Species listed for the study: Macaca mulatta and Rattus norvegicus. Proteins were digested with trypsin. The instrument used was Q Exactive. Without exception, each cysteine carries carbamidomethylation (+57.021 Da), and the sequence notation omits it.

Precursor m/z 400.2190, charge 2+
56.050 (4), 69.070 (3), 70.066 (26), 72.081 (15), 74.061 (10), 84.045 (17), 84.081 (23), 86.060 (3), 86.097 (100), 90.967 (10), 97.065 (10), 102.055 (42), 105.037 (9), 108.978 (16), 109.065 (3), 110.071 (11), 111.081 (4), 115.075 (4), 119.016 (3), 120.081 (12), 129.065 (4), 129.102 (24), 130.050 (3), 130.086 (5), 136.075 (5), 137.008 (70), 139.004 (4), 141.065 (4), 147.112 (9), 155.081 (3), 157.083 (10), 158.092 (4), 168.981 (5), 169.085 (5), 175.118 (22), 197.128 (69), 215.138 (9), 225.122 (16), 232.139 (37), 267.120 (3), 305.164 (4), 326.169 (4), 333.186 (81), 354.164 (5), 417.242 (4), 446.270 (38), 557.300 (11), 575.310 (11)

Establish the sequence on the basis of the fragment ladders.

The precursor ion at m/z 400.2190 carries charge 2+, so its neutral mass is 798.423 Da.

y ions, from the C-terminus, starting at water plus a proton (19.018):
y1 175.118: +156.100 = R
y2 232.139: +57.021 = G
y3 333.186: +101.047 = T
y4 446.270: +113.084 = L/I
y5 575.310: +129.040 = E
Whole peptide (MH+) minus the last y ion: 224.12 = an unassigned stretch

b series (read from the N-terminus; start 1.007, a proton):
b ion 225.122: +224.115 = an unassigned stretch
b ion 354.164: +129.042 = E

Putting the steps together: [224.115]ELTGR. This is not a full sequence. L = Leu or Ile.

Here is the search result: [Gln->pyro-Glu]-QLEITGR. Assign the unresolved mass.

[Gln->pyro-Glu]-QL weighs 224.116, for the gap of 224.115.
Peptide mass: 798.424 Da (calculated).

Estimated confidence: 99%
Peak annotations: {"imm(T)": 74.061, "a1": 84.045, "imm(L/I)": 86.097, "imm(E)": 102.055, "y1-NH3": 158.092, "y1": 175.118, "a2": 197.128, "internal IT": 215.138, "b2": 225.122, "y2": 232.139, "a3": 326.169, "y3": 333.186, "b3": 354.164, "y4": 446.270, "y5-H2O": 557.300, "y5": 575.310}